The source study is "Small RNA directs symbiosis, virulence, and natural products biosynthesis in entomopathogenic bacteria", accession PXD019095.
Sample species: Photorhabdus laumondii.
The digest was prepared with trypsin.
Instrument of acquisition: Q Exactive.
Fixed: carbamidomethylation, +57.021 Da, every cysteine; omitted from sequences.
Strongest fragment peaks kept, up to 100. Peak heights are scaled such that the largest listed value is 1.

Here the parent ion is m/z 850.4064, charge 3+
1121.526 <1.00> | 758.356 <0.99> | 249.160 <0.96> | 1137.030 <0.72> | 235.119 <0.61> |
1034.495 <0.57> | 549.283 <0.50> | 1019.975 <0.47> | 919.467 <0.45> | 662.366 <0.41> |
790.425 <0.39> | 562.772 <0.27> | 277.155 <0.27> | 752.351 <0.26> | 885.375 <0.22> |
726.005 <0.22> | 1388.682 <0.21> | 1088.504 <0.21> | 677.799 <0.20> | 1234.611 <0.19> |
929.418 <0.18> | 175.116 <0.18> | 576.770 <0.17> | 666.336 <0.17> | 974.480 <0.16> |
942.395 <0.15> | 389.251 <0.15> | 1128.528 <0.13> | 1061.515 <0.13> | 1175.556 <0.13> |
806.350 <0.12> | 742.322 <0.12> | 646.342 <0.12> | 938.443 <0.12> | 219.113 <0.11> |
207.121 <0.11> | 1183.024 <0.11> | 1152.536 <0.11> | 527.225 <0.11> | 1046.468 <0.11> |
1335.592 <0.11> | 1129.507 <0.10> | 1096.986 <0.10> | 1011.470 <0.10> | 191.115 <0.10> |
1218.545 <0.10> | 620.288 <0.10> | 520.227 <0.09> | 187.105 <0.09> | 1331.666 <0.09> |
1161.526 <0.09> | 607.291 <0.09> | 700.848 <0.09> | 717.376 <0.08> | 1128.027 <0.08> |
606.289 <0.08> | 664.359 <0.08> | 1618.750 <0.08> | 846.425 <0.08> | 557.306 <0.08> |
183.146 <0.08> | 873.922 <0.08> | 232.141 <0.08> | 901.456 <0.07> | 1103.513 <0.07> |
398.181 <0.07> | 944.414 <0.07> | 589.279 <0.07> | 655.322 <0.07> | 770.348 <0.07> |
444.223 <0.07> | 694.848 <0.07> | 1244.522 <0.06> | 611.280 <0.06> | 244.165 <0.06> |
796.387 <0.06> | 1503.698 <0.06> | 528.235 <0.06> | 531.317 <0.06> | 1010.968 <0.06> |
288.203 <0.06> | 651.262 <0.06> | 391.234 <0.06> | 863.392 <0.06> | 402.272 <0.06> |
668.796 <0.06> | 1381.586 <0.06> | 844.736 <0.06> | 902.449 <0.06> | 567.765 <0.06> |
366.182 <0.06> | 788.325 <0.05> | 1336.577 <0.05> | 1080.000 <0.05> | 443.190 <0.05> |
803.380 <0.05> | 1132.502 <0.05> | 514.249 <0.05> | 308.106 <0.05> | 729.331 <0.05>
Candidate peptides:
1. YLPHYEKDDGPLSDEQICTIR: 99%
Molecular formula: C111H169N29O38S | Theoretical neutral mass: 2548.1904 Da | Precursor mass error: +2.7 ppm | Explained intensity: 65% | Bond coverage: 17 of 20 | Source protein: Uncharacterized protein (GPY51_08395, A0A6L9JHN0) | Protein positions: 56-76 | Residues whose order the peaks leave open: Y1-L2, I20-R21
Peak assignments:
  207.12 int(PH-28)
  235.12 int(PH)
  249.16 a2
  277.16 b2
  288.20 y2
  389.25 y3
  398.18 int(PHY)
  527.23 int(PHYE)
  528.24 int(PHYE) iso1
  549.28 y4
  655.32 int(PHYEK)
  662.37 y5
  666.34 y11(2+)
  694.85 y12(2+)
  726.01 y18(3+)
  758.36 b13(2+)
  770.35 int(PHYEKD)
  790.43 y6
  803.38 b6
  844.74 precursor-17(3+)
  873.92 y15(2+)
  901.46 y7-18
  902.45 y7-17
  919.47 y7
  938.44 y16(2+)
  1010.97 y17-18(2+)
  1011.47 y17-18(2+) iso1
  1019.98 y17(2+)
  1034.50 y8
  1080.00 y18-17(2+)
  1088.50 y18(2+)
  1103.51 y9-18
  1121.53 y9
  1128.03 y19-18(2+)
  1128.53 y19-18(2+) iso1
  1137.03 y19(2+)
  1161.53 b9
  1218.55 b10
  1234.61 y10
  1331.67 y11
  1388.68 y12
  1618.75 y14